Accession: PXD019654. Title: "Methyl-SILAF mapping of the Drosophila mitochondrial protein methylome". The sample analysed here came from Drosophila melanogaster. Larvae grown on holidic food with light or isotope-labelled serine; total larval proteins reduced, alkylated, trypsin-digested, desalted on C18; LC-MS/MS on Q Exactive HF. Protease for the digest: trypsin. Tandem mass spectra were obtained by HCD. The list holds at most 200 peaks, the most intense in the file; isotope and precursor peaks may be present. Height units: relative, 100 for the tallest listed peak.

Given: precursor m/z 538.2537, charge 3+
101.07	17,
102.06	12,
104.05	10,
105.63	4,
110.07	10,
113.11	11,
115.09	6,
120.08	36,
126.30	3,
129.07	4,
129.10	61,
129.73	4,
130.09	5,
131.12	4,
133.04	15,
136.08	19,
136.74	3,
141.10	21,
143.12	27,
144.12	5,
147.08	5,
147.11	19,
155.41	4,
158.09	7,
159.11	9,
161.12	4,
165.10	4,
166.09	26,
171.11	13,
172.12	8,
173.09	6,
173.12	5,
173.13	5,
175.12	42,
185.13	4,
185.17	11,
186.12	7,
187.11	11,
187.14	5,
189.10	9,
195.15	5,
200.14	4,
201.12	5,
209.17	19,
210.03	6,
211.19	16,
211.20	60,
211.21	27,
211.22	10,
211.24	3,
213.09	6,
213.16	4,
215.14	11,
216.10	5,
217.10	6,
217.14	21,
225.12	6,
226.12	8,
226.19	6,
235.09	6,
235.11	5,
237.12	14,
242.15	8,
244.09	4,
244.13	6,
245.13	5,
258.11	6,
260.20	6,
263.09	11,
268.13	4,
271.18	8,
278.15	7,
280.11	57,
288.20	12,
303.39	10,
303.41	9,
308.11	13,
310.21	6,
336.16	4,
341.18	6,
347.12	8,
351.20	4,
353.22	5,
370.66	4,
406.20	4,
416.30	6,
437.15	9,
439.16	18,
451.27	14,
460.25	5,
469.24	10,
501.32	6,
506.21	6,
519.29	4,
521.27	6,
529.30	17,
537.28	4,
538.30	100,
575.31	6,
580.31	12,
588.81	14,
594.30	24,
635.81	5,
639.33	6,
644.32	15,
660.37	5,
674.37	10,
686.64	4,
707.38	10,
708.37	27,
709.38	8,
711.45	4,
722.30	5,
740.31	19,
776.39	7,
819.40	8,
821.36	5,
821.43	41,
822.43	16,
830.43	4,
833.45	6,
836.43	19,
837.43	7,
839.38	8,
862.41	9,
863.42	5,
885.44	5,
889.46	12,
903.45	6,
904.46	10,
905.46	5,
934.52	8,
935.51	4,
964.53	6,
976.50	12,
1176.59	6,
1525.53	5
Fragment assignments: y1 175.12, y2 288.20, y3 451.27, y4 580.31, y5 708.37, y6 836.43, y7 964.53, y9 1176.59, y9++ 588.81, b2 308.11, b3 437.15, y1-NH3 158.09, y2-NH3 271.18, y6-NH3 819.40, y10-H2O++ 644.32, a1 133.04, a2 280.11, internal-PDK 341.18, internal-EYL 406.20, internal-PDKQ 469.24, Q immonium 101.07, E immonium 102.06, F immonium 120.08, Y immonium 136.08, y5 M+1 709.38, y6 M+1 837.43
Proposed sequence: C[Carbamidomethyl]FEPDKQQEYLR
ID confidence: 0.99
Modifications: carbamidomethylation on C1 | Chemical formula: C70H105N19O23S | Precursor error: +2.6 ppm | Share of listed intensity explained: 26% | Backbone bonds with an ion: 9 of 11 | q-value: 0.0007 | Neutral mass: 1611.739 Da | Order not shown by the fragments: C1-F2, P4-D5